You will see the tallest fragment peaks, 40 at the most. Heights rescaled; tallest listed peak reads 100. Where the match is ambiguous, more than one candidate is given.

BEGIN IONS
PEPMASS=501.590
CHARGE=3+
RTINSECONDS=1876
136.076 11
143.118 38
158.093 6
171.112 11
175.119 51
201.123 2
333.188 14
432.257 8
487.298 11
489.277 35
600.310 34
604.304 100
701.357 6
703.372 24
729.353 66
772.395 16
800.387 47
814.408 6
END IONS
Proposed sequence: RASGEVEAVDGVTGR
Match confidence: 99%
Could also be: none
Modifications: none | Explained intensity: 94% | Backbone bonds with an ion: 9 of 14 | Residues the ladder does not order: R1-S3, G4-V6, T13-G14
Ions assigned: 143.118 -> internal-AV-CO | 158.093 -> b3 2+ | 171.112 -> internal-AV | 175.119 -> y1 | 201.123 -> internal-VT | 333.188 -> y3 | 432.257 -> y4 | 489.277 -> y5 | 600.310 -> b6 | 604.304 -> y6 | 701.357 -> a7 | 703.372 -> y7 | 729.353 -> b7 | 772.395 -> a8 | 800.387 -> b8

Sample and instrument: Experimental condition: organism: Homo sapiens (ancient); material: dental calculus; extract: demineralized, SP3 protein extraction. Peptides were generated by digestion with trypsin. Instrument of acquisition: Q Exactive.